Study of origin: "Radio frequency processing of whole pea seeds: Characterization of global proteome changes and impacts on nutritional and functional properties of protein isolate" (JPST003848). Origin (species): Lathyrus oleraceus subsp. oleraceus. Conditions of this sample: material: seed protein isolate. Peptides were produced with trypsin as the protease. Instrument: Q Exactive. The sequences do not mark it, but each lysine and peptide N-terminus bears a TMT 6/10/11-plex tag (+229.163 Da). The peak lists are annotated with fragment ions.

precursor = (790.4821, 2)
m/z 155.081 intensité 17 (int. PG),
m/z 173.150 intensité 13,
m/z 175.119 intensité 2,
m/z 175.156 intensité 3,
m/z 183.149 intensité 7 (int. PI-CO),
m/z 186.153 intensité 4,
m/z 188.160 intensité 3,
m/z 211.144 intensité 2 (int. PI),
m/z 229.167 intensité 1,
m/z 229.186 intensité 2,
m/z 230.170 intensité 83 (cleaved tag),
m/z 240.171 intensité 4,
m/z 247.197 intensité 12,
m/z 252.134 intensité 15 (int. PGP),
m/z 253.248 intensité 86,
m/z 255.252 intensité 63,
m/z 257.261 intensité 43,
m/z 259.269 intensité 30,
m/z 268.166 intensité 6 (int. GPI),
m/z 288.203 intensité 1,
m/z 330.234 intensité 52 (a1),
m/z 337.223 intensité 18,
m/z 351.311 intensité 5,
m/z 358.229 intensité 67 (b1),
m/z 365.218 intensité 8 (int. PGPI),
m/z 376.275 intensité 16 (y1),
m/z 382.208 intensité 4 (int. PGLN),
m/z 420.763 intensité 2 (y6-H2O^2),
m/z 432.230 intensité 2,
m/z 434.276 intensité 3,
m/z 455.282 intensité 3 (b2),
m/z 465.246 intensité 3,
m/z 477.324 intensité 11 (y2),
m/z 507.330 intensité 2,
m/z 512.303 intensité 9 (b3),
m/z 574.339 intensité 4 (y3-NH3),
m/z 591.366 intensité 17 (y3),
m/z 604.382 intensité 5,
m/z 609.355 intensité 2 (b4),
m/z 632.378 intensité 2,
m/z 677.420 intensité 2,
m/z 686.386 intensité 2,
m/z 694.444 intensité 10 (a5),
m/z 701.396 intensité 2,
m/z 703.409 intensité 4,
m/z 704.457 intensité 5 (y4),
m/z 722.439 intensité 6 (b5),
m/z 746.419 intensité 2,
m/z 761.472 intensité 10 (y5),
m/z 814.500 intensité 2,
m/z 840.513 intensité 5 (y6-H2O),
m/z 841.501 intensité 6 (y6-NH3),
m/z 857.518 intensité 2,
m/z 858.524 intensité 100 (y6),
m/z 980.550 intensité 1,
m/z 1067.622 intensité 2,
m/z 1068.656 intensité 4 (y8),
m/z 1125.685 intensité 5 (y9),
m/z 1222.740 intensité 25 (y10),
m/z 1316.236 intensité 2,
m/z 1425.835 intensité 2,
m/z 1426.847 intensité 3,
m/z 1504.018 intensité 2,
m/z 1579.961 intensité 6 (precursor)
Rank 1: QPGPIPGLNTK, probability 50%; else QPGPLPGLNTK, probability 50%